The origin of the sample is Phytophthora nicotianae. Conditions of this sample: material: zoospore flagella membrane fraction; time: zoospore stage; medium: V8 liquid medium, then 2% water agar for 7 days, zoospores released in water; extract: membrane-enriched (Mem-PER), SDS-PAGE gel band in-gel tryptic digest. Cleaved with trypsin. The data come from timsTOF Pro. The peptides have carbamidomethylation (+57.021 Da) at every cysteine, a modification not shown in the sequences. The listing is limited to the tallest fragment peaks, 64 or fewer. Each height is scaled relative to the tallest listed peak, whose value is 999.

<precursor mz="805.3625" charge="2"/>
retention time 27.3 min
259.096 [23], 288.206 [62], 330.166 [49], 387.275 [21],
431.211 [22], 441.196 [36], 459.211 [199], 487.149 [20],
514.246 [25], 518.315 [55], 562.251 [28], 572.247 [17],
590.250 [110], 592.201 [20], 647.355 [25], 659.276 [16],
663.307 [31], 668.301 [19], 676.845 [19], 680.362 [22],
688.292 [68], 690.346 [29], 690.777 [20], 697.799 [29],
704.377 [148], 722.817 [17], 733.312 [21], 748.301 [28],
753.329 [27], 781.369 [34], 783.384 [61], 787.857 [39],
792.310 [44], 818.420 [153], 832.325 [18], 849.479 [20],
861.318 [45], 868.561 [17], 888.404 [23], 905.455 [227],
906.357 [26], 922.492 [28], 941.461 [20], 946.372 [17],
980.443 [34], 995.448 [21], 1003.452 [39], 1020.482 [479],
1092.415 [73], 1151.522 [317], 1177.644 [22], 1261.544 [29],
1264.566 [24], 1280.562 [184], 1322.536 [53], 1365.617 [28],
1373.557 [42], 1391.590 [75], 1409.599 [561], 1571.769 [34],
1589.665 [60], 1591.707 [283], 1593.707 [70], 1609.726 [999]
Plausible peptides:
1) SLEEMDSNGEMVLR - 0.99
Mods: none
Precursor error: -1.2 ppm
Bond coverage: 11 of 13
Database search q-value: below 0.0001
Neutral mass: 1608.710 Da
Order not fixed by the main ion series: S1-L2, L13-R14
Annotated peaks:
y2: 288.206
y3: 387.275
y4: 518.315
y5: 647.355
y6: 704.377
y7: 818.420
y8: 905.455
y9: 1020.482
y10: 1151.522
y11: 1280.562
y12: 1409.599
b3: 330.166
b4: 459.211
b5: 590.250
b7: 792.310
b8: 906.357
b10: 1092.415
b12: 1322.536
y9-NH3: 1003.452
y12-H2O: 1391.590
y13-NH3^2: 753.329
b4-H2O: 441.196
b5-H2O: 572.247
precursor: 1609.726